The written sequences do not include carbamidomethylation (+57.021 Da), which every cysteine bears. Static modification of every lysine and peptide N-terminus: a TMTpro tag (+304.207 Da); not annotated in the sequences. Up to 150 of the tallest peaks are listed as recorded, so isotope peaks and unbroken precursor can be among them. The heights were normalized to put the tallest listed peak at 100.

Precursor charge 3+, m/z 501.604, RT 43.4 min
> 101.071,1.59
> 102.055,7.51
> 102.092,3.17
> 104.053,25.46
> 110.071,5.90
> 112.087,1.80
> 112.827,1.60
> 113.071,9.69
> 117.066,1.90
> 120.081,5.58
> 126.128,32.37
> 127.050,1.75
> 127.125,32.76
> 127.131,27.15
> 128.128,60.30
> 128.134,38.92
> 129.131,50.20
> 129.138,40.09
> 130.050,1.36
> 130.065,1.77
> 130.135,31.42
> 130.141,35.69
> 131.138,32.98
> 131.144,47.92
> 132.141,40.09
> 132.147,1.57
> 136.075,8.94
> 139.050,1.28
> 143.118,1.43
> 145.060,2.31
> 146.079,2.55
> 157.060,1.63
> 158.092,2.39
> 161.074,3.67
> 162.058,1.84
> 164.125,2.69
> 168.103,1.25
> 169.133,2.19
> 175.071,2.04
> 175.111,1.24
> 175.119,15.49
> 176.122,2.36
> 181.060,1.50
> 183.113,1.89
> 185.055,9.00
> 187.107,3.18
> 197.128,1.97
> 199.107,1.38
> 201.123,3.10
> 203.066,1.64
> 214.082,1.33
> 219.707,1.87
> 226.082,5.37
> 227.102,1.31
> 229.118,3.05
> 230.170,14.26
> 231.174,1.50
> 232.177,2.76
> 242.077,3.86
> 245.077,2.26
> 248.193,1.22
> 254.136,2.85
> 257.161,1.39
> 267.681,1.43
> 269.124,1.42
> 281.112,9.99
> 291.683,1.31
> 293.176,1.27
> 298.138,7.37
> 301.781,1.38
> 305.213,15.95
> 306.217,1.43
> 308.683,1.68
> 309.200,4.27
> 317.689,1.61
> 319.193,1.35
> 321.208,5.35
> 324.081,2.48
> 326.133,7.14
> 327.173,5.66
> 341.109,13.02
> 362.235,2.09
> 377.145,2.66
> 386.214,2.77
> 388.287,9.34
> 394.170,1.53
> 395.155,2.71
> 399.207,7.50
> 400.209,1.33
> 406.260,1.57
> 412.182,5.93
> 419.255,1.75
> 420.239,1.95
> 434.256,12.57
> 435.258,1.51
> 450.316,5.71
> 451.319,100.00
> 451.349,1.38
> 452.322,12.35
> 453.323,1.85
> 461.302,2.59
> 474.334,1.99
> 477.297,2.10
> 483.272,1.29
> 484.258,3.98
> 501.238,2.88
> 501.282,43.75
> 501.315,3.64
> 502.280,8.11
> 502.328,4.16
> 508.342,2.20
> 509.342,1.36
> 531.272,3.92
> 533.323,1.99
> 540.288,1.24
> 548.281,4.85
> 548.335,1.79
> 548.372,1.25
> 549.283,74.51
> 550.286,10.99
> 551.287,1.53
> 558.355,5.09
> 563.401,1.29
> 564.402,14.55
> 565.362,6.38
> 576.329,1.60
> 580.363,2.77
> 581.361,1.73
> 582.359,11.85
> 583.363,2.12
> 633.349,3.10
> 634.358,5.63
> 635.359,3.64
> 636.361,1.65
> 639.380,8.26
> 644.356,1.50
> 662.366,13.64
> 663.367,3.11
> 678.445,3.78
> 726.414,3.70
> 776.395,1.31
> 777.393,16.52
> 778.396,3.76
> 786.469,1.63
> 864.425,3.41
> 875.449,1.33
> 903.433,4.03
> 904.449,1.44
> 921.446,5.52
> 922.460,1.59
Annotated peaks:
451.319 y1
582.359 y2
291.683 y2^2
639.380 y3
726.414 y4
434.256 b1
549.283 b2
662.366 b3
777.393 b4
864.425 b5
921.446 b6
531.272 b2-H2O
644.356 b3-H2O
903.433 b6-H2O
406.260 a1
117.066 SG-CO internal
127.050 SG-H2O internal
145.060 SG internal
175.071 DS-CO internal
185.055 DS-H2O internal
201.123 DI-CO internal
203.066 DS internal
229.118 DI internal
102.055 imm E
104.053 imm M
305.213 intact tag
126.128 tag reporter
127.125 tag reporter
127.131 tag reporter
128.128 tag reporter
128.134 tag reporter
129.131 tag reporter
129.138 tag reporter
130.135 tag reporter
130.141 tag reporter
131.138 tag reporter
131.144 tag reporter
132.141 tag reporter
132.147 tag reporter
306.217 intact tag+i
435.258 b1+i
452.322 y1+i
453.323 y1+2i
550.286 b2+i
551.287 b2+2i
583.363 y2+i
663.367 b3+i
778.396 b4+i
Candidate sequences:
- EDIDSGMK (prob. 0.99)
Modifications: only the fixed ones; Molecular formula: C51[13C]14H109N11[15N]4O22S; Calculated monoisotopic mass: 1501.7943 Da; Explained intensity: 68%

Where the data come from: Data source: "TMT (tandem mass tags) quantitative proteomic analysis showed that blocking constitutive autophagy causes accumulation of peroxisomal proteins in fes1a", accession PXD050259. Sample origin: Arabidopsis thaliana. The sample: material: seedlings; medium: MS solid medium. Proteolysis was carried out with trypsin. Recorded with HCD fragmentation (instrument: Q Exactive HF).